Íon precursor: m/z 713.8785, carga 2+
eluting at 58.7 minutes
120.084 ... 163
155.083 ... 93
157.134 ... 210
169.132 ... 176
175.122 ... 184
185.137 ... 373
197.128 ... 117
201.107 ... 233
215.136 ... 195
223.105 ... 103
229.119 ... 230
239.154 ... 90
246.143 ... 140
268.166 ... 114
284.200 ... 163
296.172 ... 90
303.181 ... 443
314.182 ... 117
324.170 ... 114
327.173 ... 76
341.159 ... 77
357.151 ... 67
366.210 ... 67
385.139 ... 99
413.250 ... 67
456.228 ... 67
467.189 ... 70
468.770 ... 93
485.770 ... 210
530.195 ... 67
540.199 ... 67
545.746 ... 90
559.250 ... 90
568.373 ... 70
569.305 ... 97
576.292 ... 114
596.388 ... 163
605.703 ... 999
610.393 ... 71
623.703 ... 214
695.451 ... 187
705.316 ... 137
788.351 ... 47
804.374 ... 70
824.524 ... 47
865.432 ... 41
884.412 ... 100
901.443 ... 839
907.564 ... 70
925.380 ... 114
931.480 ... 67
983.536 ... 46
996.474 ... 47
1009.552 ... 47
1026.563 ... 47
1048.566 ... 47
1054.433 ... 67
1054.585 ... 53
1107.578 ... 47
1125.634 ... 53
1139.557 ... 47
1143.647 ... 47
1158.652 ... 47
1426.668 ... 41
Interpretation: ALVEIPVEGTDAGR
P(correct): 0.99
Other possibilities: -
PTMs: none; Formula: C61H103N17O22; Calculated monoisotopic mass: 1425.7464 Da; Error: -2.7 ppm; Backbone bonds with an ion: 7 of 13; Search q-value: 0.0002; Protein match: tRNA and rRNA cytosine-C5-methylases (Cgl1599, Q8NQ48); Position in protein: 247-260; Residues the ladder does not order: A1-V3, E4-I5, E8-T10, A12-G13
Peak identities: y(1) +R (175.122); y(3) +AG (303.181); y(7) (705.316); y(8) +V (804.374); y(9) +P (901.443); b(3) +ALV (284.200); b(10) (1009.552); y(6)-NH3 (559.250); y(9)-NH3 (884.412); a(2) (157.134)

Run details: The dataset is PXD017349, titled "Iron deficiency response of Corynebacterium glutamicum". The biological source of the sample is Corynebacterium glutamicum ATCC 13032. Sample details: strain: ATCC 13032; genotype: wild type; material: cells; medium: glucose minimal medium; time: late exponential phase; treatment: regular iron; dose: 36 µM iron. The protease used was trypsin. Analysis was carried out on TripleTOF 6600.